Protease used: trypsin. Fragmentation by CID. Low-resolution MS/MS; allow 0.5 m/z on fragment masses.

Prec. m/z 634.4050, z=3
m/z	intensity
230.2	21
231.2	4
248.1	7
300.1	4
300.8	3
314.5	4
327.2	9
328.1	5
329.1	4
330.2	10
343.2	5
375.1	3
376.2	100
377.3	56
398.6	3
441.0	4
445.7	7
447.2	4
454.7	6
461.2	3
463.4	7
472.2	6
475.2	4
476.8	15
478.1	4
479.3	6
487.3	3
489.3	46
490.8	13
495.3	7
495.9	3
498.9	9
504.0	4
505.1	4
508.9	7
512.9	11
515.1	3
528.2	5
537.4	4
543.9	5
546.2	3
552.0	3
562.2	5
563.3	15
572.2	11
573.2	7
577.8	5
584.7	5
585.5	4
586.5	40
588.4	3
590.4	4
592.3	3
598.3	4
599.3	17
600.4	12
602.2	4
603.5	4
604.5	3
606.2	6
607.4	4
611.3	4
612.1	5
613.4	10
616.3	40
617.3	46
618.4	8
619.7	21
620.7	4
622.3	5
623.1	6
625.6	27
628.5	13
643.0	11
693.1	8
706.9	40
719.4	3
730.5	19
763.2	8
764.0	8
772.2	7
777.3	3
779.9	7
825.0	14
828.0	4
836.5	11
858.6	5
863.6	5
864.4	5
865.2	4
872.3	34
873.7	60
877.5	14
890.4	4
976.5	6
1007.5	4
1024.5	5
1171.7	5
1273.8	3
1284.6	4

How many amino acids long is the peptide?
It has 12 residues.

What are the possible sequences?
[TMT6plex]-IERPVTVFLQLK[TMT6plex]
Probability correct: 99%

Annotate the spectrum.
mz,ion
343.2,b1
376.2,y1
463.4,b6++
489.3,y2
512.9,b7++
586.5,b8++
599.3,y3-H2O
617.3,y3
618.4,y3 13C
643.0,b9++
706.9,b10++
730.5,y4
764.0,b11++
877.5,y5
1024.5,b7
1171.7,b8
1273.8,y9

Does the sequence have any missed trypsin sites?
Missed sites: 0.

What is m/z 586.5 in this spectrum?
Identity of m/z 586.5: b8++ - the first 8 residues (IERPVTVF), charge 2+.

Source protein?
Nuclear factor NF-kappa-B p100 subunit (NFKB2, Q00653), residues 299 to 310.